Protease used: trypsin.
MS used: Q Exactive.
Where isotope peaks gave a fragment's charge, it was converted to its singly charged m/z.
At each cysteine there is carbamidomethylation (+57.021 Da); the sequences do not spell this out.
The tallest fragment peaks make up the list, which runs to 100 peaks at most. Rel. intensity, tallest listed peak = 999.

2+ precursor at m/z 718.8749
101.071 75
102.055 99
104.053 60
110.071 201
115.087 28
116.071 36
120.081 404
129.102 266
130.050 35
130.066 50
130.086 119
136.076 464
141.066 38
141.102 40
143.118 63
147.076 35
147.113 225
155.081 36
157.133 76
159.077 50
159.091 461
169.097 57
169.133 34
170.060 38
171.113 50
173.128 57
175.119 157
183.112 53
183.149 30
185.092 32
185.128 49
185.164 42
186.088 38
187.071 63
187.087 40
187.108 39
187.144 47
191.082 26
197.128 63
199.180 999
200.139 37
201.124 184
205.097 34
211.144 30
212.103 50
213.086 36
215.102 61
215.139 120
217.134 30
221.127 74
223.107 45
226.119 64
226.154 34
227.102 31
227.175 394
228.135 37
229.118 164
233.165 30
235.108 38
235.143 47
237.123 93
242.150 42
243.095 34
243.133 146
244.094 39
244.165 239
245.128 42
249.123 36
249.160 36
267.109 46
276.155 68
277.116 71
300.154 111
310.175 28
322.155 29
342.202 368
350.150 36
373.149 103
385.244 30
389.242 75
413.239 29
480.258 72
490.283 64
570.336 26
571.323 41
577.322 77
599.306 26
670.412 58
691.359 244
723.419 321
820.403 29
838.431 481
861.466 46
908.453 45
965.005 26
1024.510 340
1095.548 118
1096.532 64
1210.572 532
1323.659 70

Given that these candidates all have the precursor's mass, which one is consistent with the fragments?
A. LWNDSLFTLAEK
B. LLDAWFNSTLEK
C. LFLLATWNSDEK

Answer: B (LLDAWFNSTLEK).

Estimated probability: 99%
Marked peaks: y1 147.113; y2 276.155; y3 389.242; y4 490.283; y5 577.322; y6 691.359; y7 838.431; y8 1024.510; y9 1095.548; y10 1210.572; y11 1323.659; b2 227.175; b3 342.202; b4 413.239; y1-H2O 129.102; y1-NH3 130.086; a2 199.180; a4 385.244; int. DA-CO 159.077; int. DA 187.071; int. TL-CO 187.144; int. TL-H2O 197.128; int. LD-CO 201.124; int. TL 215.139; int. LD 229.118; int. LE 243.133; int. LDA 300.154; int. DAW 373.149; E immonium 102.055; F immonium 120.081; W immonium 159.091